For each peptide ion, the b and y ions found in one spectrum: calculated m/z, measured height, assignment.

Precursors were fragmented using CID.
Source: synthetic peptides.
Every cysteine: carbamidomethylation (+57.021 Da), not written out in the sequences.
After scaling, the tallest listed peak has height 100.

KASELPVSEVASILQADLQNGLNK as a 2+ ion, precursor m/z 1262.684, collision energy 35
pk 416.214 2 b4
pk 431.261 6 y4
pk 529.298 22 b5
pk 545.304 11 y5
pk 599.819 2 b12^2
pk 626.351 3 b6
pk 656.361 11 b13^2
pk 673.363 8 y6
pk 707.388 2 y13^2
pk 712.903 2 b14^2
pk 725.419 14 b7
pk 742.907 1 y14^2
pk 786.447 56 y7
pk 812.451 8 b8
pk 869.965 1 b17^2
pk 900.479 2 y17^2
pk 901.474 32 y8
pk 941.494 17 b9
pk 950.013 1 y18^2
pk 972.511 43 y9
pk 990.536 2 b19^2
pk 998.539 5 y19^2
pk 1040.562 35 b10
pk 1047.557 2 b20^2
pk 1055.081 1 y20^2
pk 1076.068 2 b21^2
pk 1100.569 37 y10
pk 1111.599 39 b11
pk 1119.602 2 y21^2
pk 1132.610 2 b22^2
pk 1163.118 3 y22^2
pk 1189.632 5 b23^2
pk 1198.631 24 b12
pk 1213.654 100 y11
pk 1311.715 47 b13
pk 1326.738 25 y12
pk 1413.770 61 y13
pk 1424.800 37 b14
pk 1484.807 58 y14
pk 1552.858 23 b15
pk 1583.875 31 y15
pk 1623.895 18 b16
pk 1712.918 11 y16
pk 1738.922 34 b17
pk 1799.950 27 y17
pk 1852.006 9 b18
pk 1899.018 4 y18
pk 1980.065 18 b19
pk 1996.071 68 y19

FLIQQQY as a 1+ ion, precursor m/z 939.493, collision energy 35
pk 310.140 3 y2
pk 374.244 5 b3
pk 438.198 17 y3
pk 502.302 19 b4
pk 566.257 21 y4
pk 630.361 60 b5
pk 679.341 26 y5
pk 758.420 100 b6
pk 792.425 3 y6

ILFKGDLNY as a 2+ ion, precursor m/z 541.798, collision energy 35
pk 182.081 14 y1
pk 227.175 32 b2
pk 296.124 8 y2
pk 374.244 4 b3
pk 409.208 2 y3
pk 428.714 3 y7^2
pk 451.261 28 b8^2
pk 485.256 2 y8^2
pk 502.339 5 b4
pk 524.235 8 y4
pk 581.257 4 y5
pk 674.387 4 b6
pk 709.352 6 y6
pk 787.471 19 b7
pk 856.420 100 y7
pk 901.514 46 b8
pk 969.504 5 y8

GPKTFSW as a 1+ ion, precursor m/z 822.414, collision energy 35
pk 283.176 22 b3
pk 292.129 4 y2
pk 384.224 22 b4
pk 439.198 1 y3
pk 531.293 80 b5
pk 540.245 4 y4
pk 618.325 100 b6
pk 668.340 55 y5
pk 765.393 5 y6

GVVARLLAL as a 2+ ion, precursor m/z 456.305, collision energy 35
pk 132.102 6 y1
pk 157.097 8 b2
pk 203.139 50 y2
pk 256.166 6 b3
pk 298.698 2 b6^2
pk 316.223 4 y3
pk 327.203 5 b4
pk 355.240 9 b7^2
pk 378.261 17 y7^2
pk 390.758 61 b8^2
pk 427.795 2 y8^2
pk 429.307 4 y4
pk 483.304 7 b5
pk 585.408 10 y5
pk 596.388 10 b6
pk 656.445 25 y6
pk 709.472 100 b7
pk 755.514 11 y7
pk 780.509 42 b8

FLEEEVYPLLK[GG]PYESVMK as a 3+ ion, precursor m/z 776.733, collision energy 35
pk 232.631 15 y4^2
pk 261.160 15 b2
pk 278.153 1 y2
pk 377.222 1 y3
pk 390.202 7 b3
pk 427.210 13 y7^2
pk 464.254 4 y4
pk 519.245 8 b4
pk 548.279 29 y8^2
pk 593.296 3 y5
pk 604.821 19 y9^2
pk 648.288 10 b5
pk 661.363 5 y10^2
pk 709.889 56 y11^2
pk 738.393 23 b11^2
pk 747.356 19 b6
pk 756.360 6 y6
pk 791.421 33 y12^2
pk 840.955 25 y13^2
pk 853.412 100 y7
pk 905.476 17 y14^2
pk 910.419 25 b7
pk 932.972 1 b14^2
pk 969.998 28 y15^2
pk 1007.472 2 b8
pk 1026.022 24 b16^2
pk 1034.519 70 y16^2
pk 1091.061 7 y17^2
pk 1091.542 9 b17^2
pk 1095.550 12 y8
pk 1120.556 9 b9
pk 1208.634 5 y9
pk 1233.640 11 b10
pk 1321.718 1 y10
pk 1418.771 9 y11
pk 1475.778 3 b11
pk 1581.834 1 y12

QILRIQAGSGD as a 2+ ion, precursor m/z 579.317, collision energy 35
pk 191.066 12 y2
pk 242.150 12 b2
pk 278.098 12 y3
pk 335.120 31 y4
pk 406.157 100 y5
pk 484.288 50 b9^2
pk 511.335 19 b4
pk 512.799 75 b10^2
pk 515.288 6 y10^2
pk 534.215 31 y6
pk 624.419 19 b5
pk 647.299 25 y7
pk 752.478 62 b6
pk 803.401 25 y8
pk 823.515 44 b7
pk 880.536 19 b8
pk 916.485 44 y9